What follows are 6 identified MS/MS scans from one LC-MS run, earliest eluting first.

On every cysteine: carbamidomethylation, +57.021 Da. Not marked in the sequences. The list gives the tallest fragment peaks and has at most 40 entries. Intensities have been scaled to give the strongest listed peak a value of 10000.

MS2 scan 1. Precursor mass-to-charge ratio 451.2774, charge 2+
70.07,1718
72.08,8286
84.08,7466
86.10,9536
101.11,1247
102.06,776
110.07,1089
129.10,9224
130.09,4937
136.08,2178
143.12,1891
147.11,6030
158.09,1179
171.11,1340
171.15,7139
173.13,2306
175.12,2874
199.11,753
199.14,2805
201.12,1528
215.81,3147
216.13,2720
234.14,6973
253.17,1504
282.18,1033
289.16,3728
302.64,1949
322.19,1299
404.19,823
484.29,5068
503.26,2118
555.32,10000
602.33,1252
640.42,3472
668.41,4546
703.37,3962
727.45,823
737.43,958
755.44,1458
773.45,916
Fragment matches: b5+ = 555.32, L/I immonium = 86.10, y1-H2O+ = 129.10, V immonium = 72.08, K-NH3 immonium = 84.08, y2+ = 234.14, y1+ = 147.11, b4+ = 484.29, y1-NH3+ = 130.09, b6+ = 668.41, a6+ = 640.42, y2-H2O+ = 216.13, y4-NH3++ = 201.12, b2-NH3+ = 253.17, b7+ = 755.44, K immonium = 101.11, b7-H2O+ = 737.43
Putative IDs:
- IRVDAISK	99%
PTMs: none
Mass error: +1.1 ppm
Species: Echinococcus multilocularis
Measured neutral mass: 900.540 Da
Residues whose order the peaks leave open: I1-D4

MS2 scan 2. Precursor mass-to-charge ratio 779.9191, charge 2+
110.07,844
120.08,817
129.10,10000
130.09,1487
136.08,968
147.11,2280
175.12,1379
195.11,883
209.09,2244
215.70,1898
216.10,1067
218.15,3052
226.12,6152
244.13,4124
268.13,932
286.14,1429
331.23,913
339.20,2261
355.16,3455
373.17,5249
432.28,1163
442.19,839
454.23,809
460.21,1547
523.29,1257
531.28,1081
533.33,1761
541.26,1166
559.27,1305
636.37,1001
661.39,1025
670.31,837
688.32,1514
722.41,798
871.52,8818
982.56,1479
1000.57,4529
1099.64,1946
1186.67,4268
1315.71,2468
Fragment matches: y1-H2O+ = 129.10, y8+ = 871.52, b2-H2O+ = 226.12, b3+ = 373.17, y9+ = 1000.57, y11+ = 1186.67, b2+ = 244.13, b3-H2O+ = 355.16, y2+ = 218.15, y12+ = 1315.71, y1+ = 147.11, int PLQ = 339.20, y10+ = 1099.64, y5+ = 533.33, b4+ = 460.21, b6+ = 688.32, y1-NH3+ = 130.09, y9-H2O+ = 982.56, b5+ = 559.27, b5-H2O+ = 541.26, y4+ = 432.28, a5+ = 531.28, y6+ = 661.39, y3+ = 331.23, b4-H2O+ = 442.19, b6-H2O+ = 670.31, y13++ = 722.41
Putative IDs:
- DKESVEPLQTTIAK	99%
PTMs: none
Mass error: -0.9 ppm
Species: Echinococcus multilocularis
Measured neutral mass: 1557.824 Da
Residues whose order the peaks leave open: P7-L8

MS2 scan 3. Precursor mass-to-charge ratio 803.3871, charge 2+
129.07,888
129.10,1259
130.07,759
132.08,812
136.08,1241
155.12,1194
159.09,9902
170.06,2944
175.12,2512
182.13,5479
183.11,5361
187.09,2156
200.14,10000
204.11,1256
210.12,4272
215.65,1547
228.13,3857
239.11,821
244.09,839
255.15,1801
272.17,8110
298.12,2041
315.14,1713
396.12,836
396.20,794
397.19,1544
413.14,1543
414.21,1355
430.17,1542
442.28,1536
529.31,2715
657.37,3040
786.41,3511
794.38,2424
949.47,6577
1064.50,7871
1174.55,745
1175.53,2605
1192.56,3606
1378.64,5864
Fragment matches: a2+ = 200.14, W immonium = 159.09, y2+ = 272.17, y9+ = 1064.50, y8+ = 949.47, y11+ = 1378.64, b2-H2O+ = 210.12, b2+ = 228.13, y10+ = 1192.56, y7+ = 786.41, y6+ = 657.37, y5+ = 529.31, y10-NH3+ = 1175.53, y1+ = 175.12, parent-H2O++ = 794.38, y2-NH3+ = 255.15, int WQ = 315.14, b3-NH3+ = 397.19, int WQD = 430.17, y4+ = 442.28, b3+ = 414.21, Y immonium = 136.08, int QD = 244.09, b3-H2O+ = 396.20, y10-H2O+ = 1174.55
Putative IDs:
- QVWQDYEQSGIPR	99%
PTMs: none
Mass error: +0.8 ppm
Species: Echinococcus multilocularis
Measured neutral mass: 1604.760 Da
Residues whose order the peaks leave open: Q1-V2, G10-I11

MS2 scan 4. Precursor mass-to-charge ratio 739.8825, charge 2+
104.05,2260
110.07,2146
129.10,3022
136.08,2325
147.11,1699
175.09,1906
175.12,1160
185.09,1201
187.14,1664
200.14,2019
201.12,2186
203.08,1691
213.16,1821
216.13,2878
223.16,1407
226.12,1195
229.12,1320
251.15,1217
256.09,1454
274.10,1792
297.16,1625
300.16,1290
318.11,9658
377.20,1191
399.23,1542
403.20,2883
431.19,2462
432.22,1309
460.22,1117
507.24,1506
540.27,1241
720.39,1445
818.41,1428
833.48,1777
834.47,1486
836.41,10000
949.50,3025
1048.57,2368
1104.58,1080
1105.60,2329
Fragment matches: y8+ = 836.41, b3+ = 318.11, y9+ = 949.50, y1-H2O+ = 129.10, a4+ = 403.20, b4+ = 431.19, y10+ = 1048.57, Y immonium = 136.08, M immonium = 104.05, int DI-CO = 201.12, a2+ = 175.09, int IV = 213.16, y1+ = 147.11, b2+ = 203.08, int PGAA = 297.16, int ADIV = 399.23, y8-H2O+ = 818.41, int DI = 229.12, int ADI = 300.16, y4+ = 540.27, int PGA = 226.12, y3+ = 377.20, int PGAAY = 460.22
Putative IDs:
- MADIVLPGAAYTEK	99%
PTMs: none
Mass error: +1.2 ppm
Species: Echinococcus multilocularis
Measured neutral mass: 1477.750 Da
Residues whose order the peaks leave open: M1-A2, P7-A10, T12-E13

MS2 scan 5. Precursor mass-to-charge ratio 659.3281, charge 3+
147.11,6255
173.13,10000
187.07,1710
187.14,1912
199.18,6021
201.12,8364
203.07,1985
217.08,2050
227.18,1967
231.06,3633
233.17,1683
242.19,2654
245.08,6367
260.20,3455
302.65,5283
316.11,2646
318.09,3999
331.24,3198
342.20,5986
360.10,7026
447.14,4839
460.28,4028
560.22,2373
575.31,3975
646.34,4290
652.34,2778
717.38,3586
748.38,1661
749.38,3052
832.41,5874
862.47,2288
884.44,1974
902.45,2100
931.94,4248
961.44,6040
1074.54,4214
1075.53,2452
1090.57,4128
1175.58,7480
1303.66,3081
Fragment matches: a2+ = 173.13, b2+ = 201.12, y11+ = 1175.58, int DDE = 360.10, int DE = 245.08, y1+ = 147.11, y9+ = 961.44, y8+ = 832.41, int SDDE = 447.14, y6+ = 646.34, y17++ = 931.94, y10+ = 1074.54, y4+ = 460.28, int SDD = 318.09, y5+ = 575.31, int DD = 231.06, y7+ = 717.38, y2+ = 260.20, y3+ = 331.24, y12+ = 1303.66, y12++ = 652.34, y2-H2O+ = 242.19, int EDA = 316.11, b5+ = 560.22, b8+ = 902.45, int DE-CO = 217.08, int SD = 203.07, b8-H2O+ = 884.44, int DA = 187.07
Putative IDs:
- LSDDEIKTIEDAADEAIK	99%
PTMs: none
Mass error: -0.4 ppm
Measured neutral mass: 1974.962 Da
Residues whose order the peaks leave open: D3-E5

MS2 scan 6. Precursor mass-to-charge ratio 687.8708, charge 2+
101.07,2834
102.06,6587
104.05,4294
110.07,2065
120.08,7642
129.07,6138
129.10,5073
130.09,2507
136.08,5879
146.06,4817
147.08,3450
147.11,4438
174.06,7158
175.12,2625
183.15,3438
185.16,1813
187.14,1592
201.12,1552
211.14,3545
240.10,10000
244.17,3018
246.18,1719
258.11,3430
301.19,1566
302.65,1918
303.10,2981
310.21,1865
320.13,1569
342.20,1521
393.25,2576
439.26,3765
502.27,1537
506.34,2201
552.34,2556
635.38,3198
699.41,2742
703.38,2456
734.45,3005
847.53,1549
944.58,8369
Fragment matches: int EQ-H2O = 240.10, y8+ = 944.58, F immonium = 120.08, b1+ = 174.06, E immonium = 102.06, y1-H2O+ = 129.10, a1+ = 146.06, y1+ = 147.11, M immonium = 104.05, int PLVE = 439.26, int PL = 211.14, int PL-CO = 183.15, int EQ = 258.11, y5+ = 635.38, y6+ = 734.45, b2+ = 303.10, Q immonium = 101.07, int PLVELF = 699.41, y3+ = 393.25, int PLVEL = 552.34, y1-NH3+ = 130.09, y4+ = 506.34, int PLV = 310.21, y2+ = 246.18, y7+ = 847.53, int LVE = 342.20
Putative IDs:
- [Acetyl]-MEQPLVELFVK	99%
PTMs: acetylation on the N-terminus
Mass error: +0.4 ppm
Species: Echinococcus multilocularis
Measured neutral mass: 1373.727 Da
Residues whose order the peaks leave open: none

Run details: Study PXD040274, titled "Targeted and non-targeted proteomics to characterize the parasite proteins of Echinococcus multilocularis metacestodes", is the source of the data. In terms of species, the sample is from Echinococcus multilocularis. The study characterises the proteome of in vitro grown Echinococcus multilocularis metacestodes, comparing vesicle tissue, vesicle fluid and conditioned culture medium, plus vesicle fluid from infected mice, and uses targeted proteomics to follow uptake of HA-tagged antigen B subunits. Conditions of this sample: material: metacestode vesicle tissue; method: nanoLC C18, Q Exactive, data-dependent label-free. The proteins had been digested by trypsin. Fragmented by HCD.